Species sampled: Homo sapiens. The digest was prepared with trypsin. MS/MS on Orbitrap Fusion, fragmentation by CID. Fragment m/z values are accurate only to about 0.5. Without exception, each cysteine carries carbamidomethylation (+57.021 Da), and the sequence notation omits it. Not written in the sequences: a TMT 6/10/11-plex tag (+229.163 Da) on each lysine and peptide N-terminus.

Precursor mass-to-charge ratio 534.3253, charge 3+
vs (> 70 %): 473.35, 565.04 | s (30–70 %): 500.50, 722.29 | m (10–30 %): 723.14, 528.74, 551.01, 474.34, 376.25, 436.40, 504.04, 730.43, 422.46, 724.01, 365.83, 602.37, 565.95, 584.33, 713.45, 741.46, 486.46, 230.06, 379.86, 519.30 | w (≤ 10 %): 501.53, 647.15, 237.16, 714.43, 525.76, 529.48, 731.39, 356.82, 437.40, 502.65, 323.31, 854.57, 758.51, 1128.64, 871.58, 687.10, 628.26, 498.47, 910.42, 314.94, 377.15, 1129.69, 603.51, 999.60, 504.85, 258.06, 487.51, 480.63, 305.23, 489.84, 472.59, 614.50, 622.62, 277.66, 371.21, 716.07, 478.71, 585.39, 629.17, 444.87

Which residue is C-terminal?
Lysine (K)

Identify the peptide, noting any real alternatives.
RVCLIQEPK (prob. 0.99)

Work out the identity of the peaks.
323.31 (b3^2); 365.83 (y4^2); 376.25 (y1); 377.15 (y1 M+1); 379.86 (b4^2); 422.46 (y5^2); 436.40 (b5^2); 473.35 (y2); 474.34 (y2 M+1); 478.71 (y6^2); 500.50 (b6^2); 528.74 (prec-18^3); 565.04 (b7^2); 584.33 (y3-18); 602.37 (y3); 603.51 (y3 M+1); 713.45 (y4-17); 714.43 (y4-17 M+1); 730.43 (y4); 731.39 (y4 M+1); 741.46 (b4-17); 758.51 (b4); 871.58 (b5); 999.60 (b6); 1128.64 (b7); 1129.69 (b7 M+1)

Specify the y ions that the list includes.
y1, y2, y3, y4, y5 and y6.

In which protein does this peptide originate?
SURP and G-patch domain-containing protein 2 (SUGP2, Q8IX01), residues 968 to 976.